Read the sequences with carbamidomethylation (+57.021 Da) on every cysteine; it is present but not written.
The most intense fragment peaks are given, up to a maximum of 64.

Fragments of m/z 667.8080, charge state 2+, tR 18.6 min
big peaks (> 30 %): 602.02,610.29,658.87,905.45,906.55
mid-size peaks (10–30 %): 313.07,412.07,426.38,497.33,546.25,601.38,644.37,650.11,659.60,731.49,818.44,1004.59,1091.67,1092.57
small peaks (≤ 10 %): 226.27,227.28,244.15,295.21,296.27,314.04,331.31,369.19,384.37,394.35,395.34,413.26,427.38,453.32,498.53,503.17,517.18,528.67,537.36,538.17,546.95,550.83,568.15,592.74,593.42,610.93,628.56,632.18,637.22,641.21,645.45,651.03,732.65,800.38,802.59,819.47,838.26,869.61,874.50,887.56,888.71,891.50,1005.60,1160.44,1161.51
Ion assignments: 369.19 [y3 +GHR]; 426.38 [y4 +G]; 497.33 [y5 +A]; 644.37 [y6 +F]; 731.49 [y7 +S]; 818.44 [y8 +S]; 905.45 [y9 +S]; 453.32 [y9++]; 1004.59 [y10 +V]; 1091.67 [y11 +S]; 546.25 [y11++]; 610.29 [y12++ +Q]; 244.15 [b2 +DQ]; 331.31 [b3 +S]; 517.18 [b5 +VS]; 1160.44 [b12]; 295.21 [y2-NH3]; 800.38 [y8-H2O]; 887.56 [y9-H2O]; 601.38 [y12-H2O++]; 226.27 [b2-H2O]; 313.07 [b3-H2O]; 891.50 [b9-H2O]; 658.87 [precursor-H2O++]; 427.38 [y4 M+1]; 498.53 [y5 M+1]; 645.45 [y6 M+1]; 732.65 [y7 M+1]; 819.47 [y8 M+1]; 906.55 [y9 M+1]; 1092.57 [y11 M+1]; 1161.51 [b12 M+1]
Possible identities:
#1 DQSVSSSFAGGHR	very strong, 99%
Mods: none; Molecular formula: C54H83N19O21; Matched intensity: 69%; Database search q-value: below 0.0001; Measured neutral mass: 1333.601 Da; Residues the ladder does not order: G11-H12

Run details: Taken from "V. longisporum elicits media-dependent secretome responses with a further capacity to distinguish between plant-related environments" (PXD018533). Species: Verticillium longisporum. The study compares the secreted proteins (exoproteome) of the vascular plant pathogen Verticillium longisporum grown in different media, including non-plant media, pectin-rich simulated xylem medium and xylem sap extracted from Brassica napus. Pre-grown mycelium was shifted into each medium for four days, and supernatant proteins were analysed by gel-based label-free LC-MS/MS. Conditions of this sample: strain: Vl43; material: culture supernatant (exoproteome); medium: simulated xylem medium; time: 4 days in test medium after 4 days pre-culture. The peptides come from proteins digested with trypsin. The mass spectrometer used was LTQ Orbitrap Velos, with CID as the fragmentation method. Low-resolution MS/MS; allow 0.5 m/z on fragment masses.